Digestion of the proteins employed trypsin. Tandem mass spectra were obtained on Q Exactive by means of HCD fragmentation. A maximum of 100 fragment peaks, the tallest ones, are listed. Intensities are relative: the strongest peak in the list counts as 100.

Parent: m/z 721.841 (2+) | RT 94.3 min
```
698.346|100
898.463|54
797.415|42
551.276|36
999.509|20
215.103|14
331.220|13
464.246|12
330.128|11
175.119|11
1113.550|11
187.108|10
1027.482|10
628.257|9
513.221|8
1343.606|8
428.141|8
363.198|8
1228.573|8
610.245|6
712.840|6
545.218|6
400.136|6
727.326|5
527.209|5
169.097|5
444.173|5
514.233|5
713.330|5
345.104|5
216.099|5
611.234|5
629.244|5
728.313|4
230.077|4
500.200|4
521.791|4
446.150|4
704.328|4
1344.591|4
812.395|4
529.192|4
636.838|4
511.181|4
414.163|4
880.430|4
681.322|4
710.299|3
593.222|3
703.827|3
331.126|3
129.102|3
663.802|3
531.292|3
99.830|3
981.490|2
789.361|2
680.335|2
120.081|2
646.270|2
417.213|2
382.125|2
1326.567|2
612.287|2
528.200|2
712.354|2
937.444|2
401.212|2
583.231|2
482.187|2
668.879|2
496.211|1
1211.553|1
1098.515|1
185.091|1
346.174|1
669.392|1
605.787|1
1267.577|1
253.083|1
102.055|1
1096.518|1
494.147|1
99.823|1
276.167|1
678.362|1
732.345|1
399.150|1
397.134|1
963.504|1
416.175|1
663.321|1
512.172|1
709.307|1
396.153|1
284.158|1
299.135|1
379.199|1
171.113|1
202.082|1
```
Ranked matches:
1. VDDNTTVFSTSTR [high, 99%]
Calculated monoisotopic mass: 1441.6685 Da; Intensity explained: 73%; Cleavages seen: 12 of 12; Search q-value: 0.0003; Order not shown by the fragments: none
Peak identities:
698.346 → y6
898.463 → y8
797.415 → y7
551.276 → y5
999.509 → y9
215.103 → b2
464.246 → y4
330.128 → b3
175.119 → y1
1113.550 → y10
187.108 → a2
628.257 → b6-H2O
1343.606 → y12
363.198 → y3
1228.573 → y11
712.840 → precursor-H2O++
545.218 → b5
727.326 → b7-H2O
527.209 → b5-H2O
444.173 → b4
713.330 → precursor-NH3++
345.104 → internal DDN
216.099 → internal NT
629.244 → b6-NH3
728.313 → b7-NH3
230.077 → internal DN
446.150 → internal DDNT
1344.591 → y12 isotope
681.322 → y6-NH3
331.126 → internal DNT
663.802 → y12-NH3++
981.490 → y9-H2O
680.335 → y6-H2O
120.081 → F immonium
646.270 → b6
1326.567 → y12-NH3
528.200 → b5-NH3
1211.553 → y11-NH3
346.174 → y3-NH3
605.787 → y11-H2O++
1096.518 → y10-NH3
276.167 → y2
416.175 → a4
202.082 → internal DN-CO